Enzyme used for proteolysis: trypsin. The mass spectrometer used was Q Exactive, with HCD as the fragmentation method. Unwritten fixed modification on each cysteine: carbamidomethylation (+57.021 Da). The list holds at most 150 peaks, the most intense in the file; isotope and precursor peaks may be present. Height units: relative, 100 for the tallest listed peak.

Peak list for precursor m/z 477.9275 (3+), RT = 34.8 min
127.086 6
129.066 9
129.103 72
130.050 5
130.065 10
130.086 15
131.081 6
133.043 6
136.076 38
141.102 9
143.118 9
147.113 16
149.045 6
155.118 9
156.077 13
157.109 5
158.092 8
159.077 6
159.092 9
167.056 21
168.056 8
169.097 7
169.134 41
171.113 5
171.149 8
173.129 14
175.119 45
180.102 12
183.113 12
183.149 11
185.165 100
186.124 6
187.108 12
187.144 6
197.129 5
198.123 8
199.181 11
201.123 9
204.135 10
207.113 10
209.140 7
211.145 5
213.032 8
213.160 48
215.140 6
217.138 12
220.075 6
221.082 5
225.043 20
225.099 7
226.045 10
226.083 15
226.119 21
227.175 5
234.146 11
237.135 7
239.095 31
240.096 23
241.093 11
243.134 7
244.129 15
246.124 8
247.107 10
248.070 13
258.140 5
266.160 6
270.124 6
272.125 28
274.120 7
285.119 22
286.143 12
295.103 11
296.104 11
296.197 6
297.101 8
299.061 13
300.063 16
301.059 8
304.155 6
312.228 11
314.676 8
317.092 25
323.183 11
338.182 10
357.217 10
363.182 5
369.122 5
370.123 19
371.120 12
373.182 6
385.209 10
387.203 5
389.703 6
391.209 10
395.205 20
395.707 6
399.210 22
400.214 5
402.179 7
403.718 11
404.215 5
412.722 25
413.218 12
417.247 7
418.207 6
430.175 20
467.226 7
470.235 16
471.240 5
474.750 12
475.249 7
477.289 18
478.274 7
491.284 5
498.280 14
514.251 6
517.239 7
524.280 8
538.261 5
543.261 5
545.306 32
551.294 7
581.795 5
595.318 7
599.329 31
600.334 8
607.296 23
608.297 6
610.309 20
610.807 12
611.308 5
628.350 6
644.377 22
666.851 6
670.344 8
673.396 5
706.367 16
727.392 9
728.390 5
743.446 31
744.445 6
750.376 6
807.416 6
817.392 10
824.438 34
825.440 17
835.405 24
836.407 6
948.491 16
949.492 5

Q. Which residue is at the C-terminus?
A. Glutamate [E].

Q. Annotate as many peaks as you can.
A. 285.119 -> y2, 413.218 -> y3, 207.113 -> y3^2, 470.235 -> y4, 607.296 -> y5, 304.155 -> y5^2, 706.367 -> y6, 835.405 -> y7, 418.207 -> y7^2, 948.491 -> y8, 474.750 -> y8^2, 524.280 -> y9^2, 581.795 -> y10^2, 610.309 -> y11^2, 666.851 -> y12^2, 213.160 -> b2, 385.209 -> b4, 130.050 -> y1-H2O, 395.205 -> y3-H2O, 817.392 -> y7-H2O, 185.165 -> a2, 357.217 -> a4, 272.125 -> GDV internal, 286.143 -> LGD internal, 323.183 -> HGK internal, 471.240 -> y4 M+1, 475.249 -> y8^2 M+1, 608.297 -> y5 M+1, 610.807 -> y11^2 M+1, 611.308 -> y11^2 M+2, 836.407 -> y7 M+1, 949.492 -> y8 M+1

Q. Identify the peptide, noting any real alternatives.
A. {"VLGDVIEVHGKHE": "99%"}

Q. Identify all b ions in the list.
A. b2 and b4.

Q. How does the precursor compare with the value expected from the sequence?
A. With a calculated m/z of 477.9245, the error comes to +6.2 ppm.